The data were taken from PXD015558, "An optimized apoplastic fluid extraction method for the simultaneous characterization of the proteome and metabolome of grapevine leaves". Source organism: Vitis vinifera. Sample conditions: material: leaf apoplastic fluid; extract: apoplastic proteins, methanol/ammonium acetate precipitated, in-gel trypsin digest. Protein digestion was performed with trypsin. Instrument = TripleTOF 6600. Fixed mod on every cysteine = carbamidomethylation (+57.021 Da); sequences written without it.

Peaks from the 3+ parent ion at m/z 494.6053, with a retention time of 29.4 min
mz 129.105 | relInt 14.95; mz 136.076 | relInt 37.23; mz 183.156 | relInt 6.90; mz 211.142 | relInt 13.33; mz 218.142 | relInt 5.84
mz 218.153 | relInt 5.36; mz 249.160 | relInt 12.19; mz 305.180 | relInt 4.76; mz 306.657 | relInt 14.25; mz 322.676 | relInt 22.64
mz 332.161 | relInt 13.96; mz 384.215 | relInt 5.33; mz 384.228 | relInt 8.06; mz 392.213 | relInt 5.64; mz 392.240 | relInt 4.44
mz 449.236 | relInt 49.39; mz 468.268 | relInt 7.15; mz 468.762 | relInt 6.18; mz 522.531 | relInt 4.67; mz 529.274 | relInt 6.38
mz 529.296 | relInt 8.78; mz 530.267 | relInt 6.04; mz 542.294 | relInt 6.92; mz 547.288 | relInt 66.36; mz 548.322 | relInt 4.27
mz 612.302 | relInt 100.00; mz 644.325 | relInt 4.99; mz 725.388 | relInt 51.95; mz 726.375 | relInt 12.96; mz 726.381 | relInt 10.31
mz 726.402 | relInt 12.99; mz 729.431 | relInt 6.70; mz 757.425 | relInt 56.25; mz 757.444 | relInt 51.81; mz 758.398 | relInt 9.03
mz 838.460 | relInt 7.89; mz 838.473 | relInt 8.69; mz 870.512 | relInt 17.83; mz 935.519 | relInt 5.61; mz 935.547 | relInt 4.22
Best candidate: KSPAYPLIYGSSAK [99%]
Mods: none
Formula: C69H108N16O20
Error: +1.0 ppm
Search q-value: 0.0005
Peak assignments: 129.11: y1-H2O, 136.08: Y immonium, 211.14: internal-PL, 218.15: y2, 305.18: y3, 306.66: y6^2, 322.68: b6^2, 332.16: internal-PAY, 384.23: b4, 392.21: y4, 449.24: y5, 468.27: y9^2, 468.76: y9^2 iso1, 529.27: b5-H2O, 530.27: b5-NH3, 542.29: internal-PAYPL, 547.29: b5, 612.30: y6, 725.39: y7, 726.38: y7 iso1, 726.40: y7 iso1, 729.43: a7, 757.43: b7, 838.47: y8, 870.51: b8, 935.52: y9